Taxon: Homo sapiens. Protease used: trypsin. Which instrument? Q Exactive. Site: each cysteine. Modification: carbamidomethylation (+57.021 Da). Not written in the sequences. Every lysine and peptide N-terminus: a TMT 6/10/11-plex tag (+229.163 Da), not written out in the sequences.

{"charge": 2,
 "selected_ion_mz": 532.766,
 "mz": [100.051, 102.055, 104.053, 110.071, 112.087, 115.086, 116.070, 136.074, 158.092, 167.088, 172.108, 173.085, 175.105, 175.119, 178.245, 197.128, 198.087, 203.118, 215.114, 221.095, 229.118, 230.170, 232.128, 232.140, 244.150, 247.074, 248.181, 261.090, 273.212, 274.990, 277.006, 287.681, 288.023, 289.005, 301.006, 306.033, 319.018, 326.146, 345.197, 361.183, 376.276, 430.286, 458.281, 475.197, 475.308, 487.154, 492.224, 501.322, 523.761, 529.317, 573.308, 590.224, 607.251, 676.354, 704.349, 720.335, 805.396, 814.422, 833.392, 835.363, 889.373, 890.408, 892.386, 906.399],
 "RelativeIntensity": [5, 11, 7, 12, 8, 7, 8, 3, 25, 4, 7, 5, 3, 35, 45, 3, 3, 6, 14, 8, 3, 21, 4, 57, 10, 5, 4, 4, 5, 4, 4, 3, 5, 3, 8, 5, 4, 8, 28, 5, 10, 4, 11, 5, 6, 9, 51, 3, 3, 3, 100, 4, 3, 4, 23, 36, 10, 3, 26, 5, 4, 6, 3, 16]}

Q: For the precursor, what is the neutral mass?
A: 1063.517 Da = 2 × (m/z − 1.00728).

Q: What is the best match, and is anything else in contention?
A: DLDMEGR
Confidence in the match: almost certain, 99%

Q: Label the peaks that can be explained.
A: 102.055 [imm(E)], 104.053 [imm(M)], 112.087 [imm(R-17)], 158.092 [y1-17], 175.119 [y1], 215.114 [y2-17], 229.118 [internal-LD], 230.170 [whole tag], 232.140 [y2], 247.074 [internal-DM], 261.090 [internal-ME], 345.197 [b1], 361.183 [y3], 430.286 [a2], 458.281 [b2], 475.197 [y4-17], 492.224 [y4], 523.761 [precursor-18^2+], 573.308 [b3], 590.224 [y5-17], 607.251 [y5], 676.354 [a4], 704.349 [b4], 720.335 [y6], 805.396 [a5], 833.392 [b5], 890.408 [b6]

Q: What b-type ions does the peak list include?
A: b1, b2, b3, b4, b5 and b6.

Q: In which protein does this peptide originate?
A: Phosphatidylcholine transfer protein (PCTP, Q9UKL6), residues 122 to 128.

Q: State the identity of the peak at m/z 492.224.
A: m/z 492.224 is assigned as y4, that is, the last 4 residues (MEGR), charge 1+.

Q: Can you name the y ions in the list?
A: y1, y2, y3, y4, y5 and y6.